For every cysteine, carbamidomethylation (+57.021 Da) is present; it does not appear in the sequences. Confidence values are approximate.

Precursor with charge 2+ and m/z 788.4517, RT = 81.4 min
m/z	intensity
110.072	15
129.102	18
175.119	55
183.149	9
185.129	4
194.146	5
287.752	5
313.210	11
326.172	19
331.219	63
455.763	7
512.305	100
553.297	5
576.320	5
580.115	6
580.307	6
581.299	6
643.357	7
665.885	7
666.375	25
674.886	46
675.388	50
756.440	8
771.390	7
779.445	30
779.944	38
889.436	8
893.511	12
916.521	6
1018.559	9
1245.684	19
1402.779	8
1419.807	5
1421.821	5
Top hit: AGVPIDIHLTLDRR (prob. 0.90)
Mods: none | Elemental formula: C69H118N22O20 | Theoretical neutral mass: 1574.8893 Da | Bonds covered: 6 of 13 | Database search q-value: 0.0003 | Protein's organism: Bacillus atrophaeus | Neutral mass: 1574.889 Da | Stretches of unproven order: A1-V3, P4-D6, H8-L9, T10-D12
Ions assigned: 175.119 y1+ +R, 331.219 y2+ +R, 455.763 y7++, 512.305 y8++ +I, 674.886 y11++ +PID, 553.297 b6+, 666.375 b7+ +I, 916.521 b9+ +HL, 1245.684 b12+ +TLD, 313.210 y2-H2O+, 643.357 y5-NH3+, 756.440 y6-NH3+, 665.885 y11-H2O++, 779.445 prec-H2O++, 779.944 prec-NH3++, 326.172 PID internal, 110.072 immonium H, 675.388 y11++ isotope

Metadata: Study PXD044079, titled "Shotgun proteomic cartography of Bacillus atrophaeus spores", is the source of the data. The sample is from Bacillus atrophaeus ATCC 9372. The digestion used trypsin. Mass spectrometer used: Q Exactive HF.